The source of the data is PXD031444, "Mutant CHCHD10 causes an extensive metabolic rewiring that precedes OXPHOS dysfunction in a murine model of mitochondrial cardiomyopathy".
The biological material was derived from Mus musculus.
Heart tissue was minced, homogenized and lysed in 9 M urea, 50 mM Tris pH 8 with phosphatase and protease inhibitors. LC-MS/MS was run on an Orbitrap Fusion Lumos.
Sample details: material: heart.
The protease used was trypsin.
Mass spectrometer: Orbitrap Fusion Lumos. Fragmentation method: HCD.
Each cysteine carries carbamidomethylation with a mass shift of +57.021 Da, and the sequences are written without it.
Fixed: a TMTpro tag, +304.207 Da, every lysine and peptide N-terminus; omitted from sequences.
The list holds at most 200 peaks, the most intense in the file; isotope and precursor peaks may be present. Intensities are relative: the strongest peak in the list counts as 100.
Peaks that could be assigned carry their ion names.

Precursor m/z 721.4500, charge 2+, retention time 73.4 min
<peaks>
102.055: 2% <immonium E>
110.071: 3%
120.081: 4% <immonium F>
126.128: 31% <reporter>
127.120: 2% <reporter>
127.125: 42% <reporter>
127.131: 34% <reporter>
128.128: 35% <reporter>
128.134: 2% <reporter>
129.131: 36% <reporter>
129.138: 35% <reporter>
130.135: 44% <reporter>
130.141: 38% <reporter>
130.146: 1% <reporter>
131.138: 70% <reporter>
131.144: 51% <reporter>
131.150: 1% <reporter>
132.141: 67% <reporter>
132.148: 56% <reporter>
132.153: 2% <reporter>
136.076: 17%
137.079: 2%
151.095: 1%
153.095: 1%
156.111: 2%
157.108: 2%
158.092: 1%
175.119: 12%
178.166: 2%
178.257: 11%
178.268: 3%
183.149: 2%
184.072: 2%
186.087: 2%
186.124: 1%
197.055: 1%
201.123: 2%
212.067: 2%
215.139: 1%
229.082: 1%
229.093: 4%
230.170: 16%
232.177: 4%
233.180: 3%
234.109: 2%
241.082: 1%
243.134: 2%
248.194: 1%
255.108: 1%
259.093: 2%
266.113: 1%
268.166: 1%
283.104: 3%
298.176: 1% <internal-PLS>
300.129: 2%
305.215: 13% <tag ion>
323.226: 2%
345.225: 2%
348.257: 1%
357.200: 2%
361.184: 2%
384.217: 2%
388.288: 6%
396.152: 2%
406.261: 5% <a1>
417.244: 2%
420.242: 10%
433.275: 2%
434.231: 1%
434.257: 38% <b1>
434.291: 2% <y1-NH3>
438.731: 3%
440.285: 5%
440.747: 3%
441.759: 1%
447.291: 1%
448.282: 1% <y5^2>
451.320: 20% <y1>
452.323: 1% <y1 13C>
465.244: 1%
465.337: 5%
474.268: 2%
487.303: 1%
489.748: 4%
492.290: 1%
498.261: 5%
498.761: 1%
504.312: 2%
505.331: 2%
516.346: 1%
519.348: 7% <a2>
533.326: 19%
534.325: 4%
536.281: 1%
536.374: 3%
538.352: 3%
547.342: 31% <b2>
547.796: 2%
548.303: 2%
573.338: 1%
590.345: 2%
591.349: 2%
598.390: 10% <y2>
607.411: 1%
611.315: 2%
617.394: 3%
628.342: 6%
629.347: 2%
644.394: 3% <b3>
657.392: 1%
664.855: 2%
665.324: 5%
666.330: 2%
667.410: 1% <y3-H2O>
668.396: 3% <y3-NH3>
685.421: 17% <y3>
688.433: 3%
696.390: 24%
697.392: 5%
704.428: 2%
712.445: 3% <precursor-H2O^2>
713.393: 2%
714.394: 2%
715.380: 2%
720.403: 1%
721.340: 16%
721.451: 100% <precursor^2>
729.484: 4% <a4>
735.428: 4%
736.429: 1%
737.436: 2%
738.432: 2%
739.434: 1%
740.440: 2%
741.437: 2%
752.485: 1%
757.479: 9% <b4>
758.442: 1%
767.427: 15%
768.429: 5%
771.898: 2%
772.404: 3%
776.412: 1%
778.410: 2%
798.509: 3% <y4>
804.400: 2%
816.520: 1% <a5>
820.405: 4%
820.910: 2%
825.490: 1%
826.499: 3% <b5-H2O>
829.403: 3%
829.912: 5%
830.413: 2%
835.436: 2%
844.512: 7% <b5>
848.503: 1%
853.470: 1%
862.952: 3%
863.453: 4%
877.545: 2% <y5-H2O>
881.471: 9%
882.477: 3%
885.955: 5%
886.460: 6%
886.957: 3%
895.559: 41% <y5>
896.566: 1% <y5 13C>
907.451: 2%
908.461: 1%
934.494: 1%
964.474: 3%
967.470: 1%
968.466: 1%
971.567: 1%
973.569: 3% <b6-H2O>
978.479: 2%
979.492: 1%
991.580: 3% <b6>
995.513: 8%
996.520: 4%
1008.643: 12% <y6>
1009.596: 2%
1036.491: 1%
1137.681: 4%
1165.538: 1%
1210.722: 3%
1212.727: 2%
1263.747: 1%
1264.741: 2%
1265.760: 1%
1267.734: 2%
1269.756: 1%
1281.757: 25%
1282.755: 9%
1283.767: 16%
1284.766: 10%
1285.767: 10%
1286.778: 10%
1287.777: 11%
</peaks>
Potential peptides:
- ELPLSFK [50%]
- ELPISFK [50%]
The sequence fits with Ile and with Leu.
Neutral mass: 1440.885 Da